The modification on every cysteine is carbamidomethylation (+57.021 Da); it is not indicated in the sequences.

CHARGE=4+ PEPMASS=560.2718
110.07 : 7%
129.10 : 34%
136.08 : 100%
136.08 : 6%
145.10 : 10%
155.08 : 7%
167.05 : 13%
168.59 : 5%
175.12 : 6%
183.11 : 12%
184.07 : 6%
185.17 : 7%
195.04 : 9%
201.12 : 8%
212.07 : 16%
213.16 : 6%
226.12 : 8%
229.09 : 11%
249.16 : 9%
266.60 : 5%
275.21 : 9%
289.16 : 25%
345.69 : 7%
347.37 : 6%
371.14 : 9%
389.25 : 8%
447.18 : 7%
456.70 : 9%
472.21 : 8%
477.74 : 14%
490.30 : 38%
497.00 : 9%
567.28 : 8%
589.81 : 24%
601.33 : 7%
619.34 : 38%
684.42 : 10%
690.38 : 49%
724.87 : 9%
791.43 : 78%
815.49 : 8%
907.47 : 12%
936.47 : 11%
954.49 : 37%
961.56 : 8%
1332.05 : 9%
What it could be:
1) NNSIHAM(+15.99)QMQLYTAETNKK (prob. 0.75)
2) NNSIHAMQM(+15.99)QLYTAETNKK (prob. 0.20)
Positional isomers that this scan does not fully resolve.
Source protein: Zinc finger protein 114 (ZNF114, Q8NC26); Protein's organism: Homo sapiens; Neutral mass: 2237.058 Da
Peak assignments for the leading candidate:
* 110.07 = imm H
* 129.10 = y1-H2O
* 136.08 = imm Y
* 183.11 = internal SI-H2O
* 201.12 = internal SI
* 212.07 = b2-NH3
* 229.09 = b2
* 275.21 = y2
* 345.69 = y6++
* 389.25 = y3
* 456.70 = b8++
* 477.74 = y8++
* 490.30 = y4
* 589.81 = y10-NH3++
* 601.33 = y5-H2O
* 619.34 = y5
* 690.38 = y6
* 791.43 = y7
* 936.47 = y8-H2O
* 954.49 = y8

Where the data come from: The specimen is from Homo sapiens. The protein sample was treated with trypsin for digestion. Fragment ions were generated by HCD.